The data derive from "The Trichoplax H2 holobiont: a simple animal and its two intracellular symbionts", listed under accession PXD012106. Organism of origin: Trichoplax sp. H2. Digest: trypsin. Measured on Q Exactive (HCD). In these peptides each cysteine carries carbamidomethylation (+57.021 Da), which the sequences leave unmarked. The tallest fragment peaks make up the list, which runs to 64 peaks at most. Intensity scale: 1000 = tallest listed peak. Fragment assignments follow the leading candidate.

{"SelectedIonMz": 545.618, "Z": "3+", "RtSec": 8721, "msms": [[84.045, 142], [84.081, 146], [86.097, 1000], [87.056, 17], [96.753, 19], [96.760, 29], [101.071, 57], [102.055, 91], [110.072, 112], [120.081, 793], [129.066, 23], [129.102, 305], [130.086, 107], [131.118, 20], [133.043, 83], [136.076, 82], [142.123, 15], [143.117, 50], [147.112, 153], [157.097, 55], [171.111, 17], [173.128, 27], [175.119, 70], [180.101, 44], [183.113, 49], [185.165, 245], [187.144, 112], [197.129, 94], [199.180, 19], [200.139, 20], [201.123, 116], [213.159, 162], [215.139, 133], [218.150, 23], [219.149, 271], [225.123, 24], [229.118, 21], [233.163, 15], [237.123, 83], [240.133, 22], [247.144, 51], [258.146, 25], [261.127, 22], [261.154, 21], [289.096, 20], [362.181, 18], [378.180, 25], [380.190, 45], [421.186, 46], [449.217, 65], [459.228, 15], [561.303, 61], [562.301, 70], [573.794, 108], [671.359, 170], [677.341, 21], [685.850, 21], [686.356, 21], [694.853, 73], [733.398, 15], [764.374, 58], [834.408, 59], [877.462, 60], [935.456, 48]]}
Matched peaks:
147.11	y1
218.15	y2
378.18	y3
449.22	y4
562.30	y5
215.14	b2
129.10	y1-H2O
130.09	y1-NH3
200.14	y2-H2O
201.12	y2-NH3
197.13	b2-H2O
187.14	a2
84.05	immonium Q-NH3
84.08	immonium K-NH3
86.10	immonium L/I
87.06	immonium N
101.07	immonium Q
133.04	immonium C(cam)
Putative peptide: LTNKDVICQIACAK as its M+1 isotope 0.90
Calculated mass: 1632.8327 Da; Precursor neutral mass: 1633.832 Da (M+1 peak)